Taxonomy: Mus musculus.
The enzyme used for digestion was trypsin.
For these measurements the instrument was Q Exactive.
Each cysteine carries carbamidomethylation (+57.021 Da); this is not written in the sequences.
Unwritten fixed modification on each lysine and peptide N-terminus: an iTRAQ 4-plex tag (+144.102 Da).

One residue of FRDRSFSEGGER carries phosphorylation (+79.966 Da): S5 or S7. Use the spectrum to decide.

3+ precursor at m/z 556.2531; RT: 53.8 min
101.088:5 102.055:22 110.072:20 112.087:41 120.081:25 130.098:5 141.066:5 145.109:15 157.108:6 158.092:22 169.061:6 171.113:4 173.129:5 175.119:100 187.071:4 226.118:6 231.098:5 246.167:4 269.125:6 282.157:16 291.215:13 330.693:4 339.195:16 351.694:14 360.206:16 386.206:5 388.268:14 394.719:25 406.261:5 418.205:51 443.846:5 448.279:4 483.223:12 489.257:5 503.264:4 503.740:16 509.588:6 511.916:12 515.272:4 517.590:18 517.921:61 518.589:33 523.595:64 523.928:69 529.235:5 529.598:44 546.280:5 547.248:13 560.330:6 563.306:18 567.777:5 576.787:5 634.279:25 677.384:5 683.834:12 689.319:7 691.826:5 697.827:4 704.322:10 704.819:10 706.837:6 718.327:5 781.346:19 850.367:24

The modification is on S5: FRDRS[Phospho]FSEGGER. Take y6 at 634.279 and y7 at 781.346: this evidence fits S5 and not S7.

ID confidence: 99%
Ions assigned:
102.06,imm E
112.09,imm R-17
120.08,imm F
145.11,cleaved tag
157.11,y1-18
158.09,y1-17
169.06,internal EG-18
175.12,y1
187.07,internal EG
282.16,b3^2+
351.69,b4-17^2+
360.21,b4^2+
394.72,b5-98^2+
418.21,y4
448.28,b2
503.74,y9-98^2+
523.60,precursor-98^3+
523.93,precursor-98^3+ M+1
529.24,y5-18
546.28,b3-17
547.25,y5
563.31,b3
634.28,y6
697.83,b11-98^2+
781.35,y7
850.37,y8-98